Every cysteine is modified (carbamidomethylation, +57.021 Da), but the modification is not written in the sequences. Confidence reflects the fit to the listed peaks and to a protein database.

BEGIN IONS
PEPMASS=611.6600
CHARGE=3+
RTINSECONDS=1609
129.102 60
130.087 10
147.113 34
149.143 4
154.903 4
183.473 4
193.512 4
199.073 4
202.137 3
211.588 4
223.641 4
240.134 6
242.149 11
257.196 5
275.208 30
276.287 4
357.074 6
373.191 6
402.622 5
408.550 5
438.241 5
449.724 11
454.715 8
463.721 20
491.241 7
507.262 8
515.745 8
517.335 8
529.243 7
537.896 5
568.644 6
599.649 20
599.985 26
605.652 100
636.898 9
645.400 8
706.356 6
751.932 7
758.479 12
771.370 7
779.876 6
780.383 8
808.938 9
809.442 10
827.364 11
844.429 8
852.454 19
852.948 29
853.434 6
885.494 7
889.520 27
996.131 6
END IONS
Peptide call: ESDNDRKVMLQLEKK
Certainty: 0.90
Modifications: none | Theoretical neutral mass: 1831.9462 Da | Error: +6.5 ppm | Backbone bonds with an ion: 9 of 14 | Precursor neutral mass: 1831.958 Da
Ion assignments: y1-H2O 129.102 | y1-NH3 130.087 | y1 147.113 | b2-H2O 199.073 | internal-LQ 242.149 | y2-H2O 257.196 | y2 275.208 | internal-MLQ 373.191 | b8-H2O++ 463.721 | y4 517.335 | b9-H2O++ 529.243 | y14+++ 568.644 | parent-H2O+++ 605.652 | y10++ 636.898 | y5 645.400 | b12-H2O++ 706.356 | y6 758.479 | b13-NH3++ 771.370 | b13++ 779.876 | b13++ M+1 780.383 | y13++ 808.938 | y13++ M+1 809.442 | b7-H2O 827.364 | y14++ 852.454 | y7 889.520

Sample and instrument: The sample analysed here came from Homo sapiens. Digest: trypsin. The method of fragmentation was HCD.